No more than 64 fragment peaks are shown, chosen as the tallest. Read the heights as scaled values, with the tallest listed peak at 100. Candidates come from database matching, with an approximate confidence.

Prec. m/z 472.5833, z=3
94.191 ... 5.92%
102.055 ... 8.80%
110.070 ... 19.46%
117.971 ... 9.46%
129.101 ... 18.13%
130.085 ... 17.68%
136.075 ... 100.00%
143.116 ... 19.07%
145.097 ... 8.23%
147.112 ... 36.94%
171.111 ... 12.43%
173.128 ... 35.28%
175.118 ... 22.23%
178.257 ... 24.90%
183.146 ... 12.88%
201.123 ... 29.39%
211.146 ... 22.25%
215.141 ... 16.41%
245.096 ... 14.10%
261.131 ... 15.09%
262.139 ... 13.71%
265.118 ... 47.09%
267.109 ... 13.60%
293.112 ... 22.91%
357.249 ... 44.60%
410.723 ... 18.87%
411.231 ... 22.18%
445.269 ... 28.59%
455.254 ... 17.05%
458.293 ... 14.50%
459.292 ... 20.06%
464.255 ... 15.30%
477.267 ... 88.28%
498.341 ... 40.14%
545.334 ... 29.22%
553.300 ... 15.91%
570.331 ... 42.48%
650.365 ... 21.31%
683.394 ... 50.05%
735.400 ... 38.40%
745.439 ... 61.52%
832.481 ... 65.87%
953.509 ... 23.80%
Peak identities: 147.112 is y1 | 173.128 is y3^2+ | 459.292 is y4 | 477.267 is y8^2+ | 293.112 is b2 | 129.101 is y1-H2O | 130.085 is y1-NH3 | 445.269 is y8-CH4SO^2+ | 265.118 is a2 | 102.055 is Imm-E | 110.070 is Imm-H | 136.075 is Imm-Y
Assignment: YEAVPM[Oxidation]LHNVVK (90%)
Molecular formula: C64H102N16O18S
Theoretical neutral mass: 1414.7279 Da
Precursor error: +0.1 ppm
Backbone bonds with an ion: 5 of 11
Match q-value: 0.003
Measured neutral mass: 1414.728 Da
Residues whose order the peaks leave open: Y1-E2, A3-V4, P5-H8

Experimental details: Conditions of this sample: organism: Saccharomyces cerevisiae. Enzyme: trypsin. Ion dissociation was performed by HCD.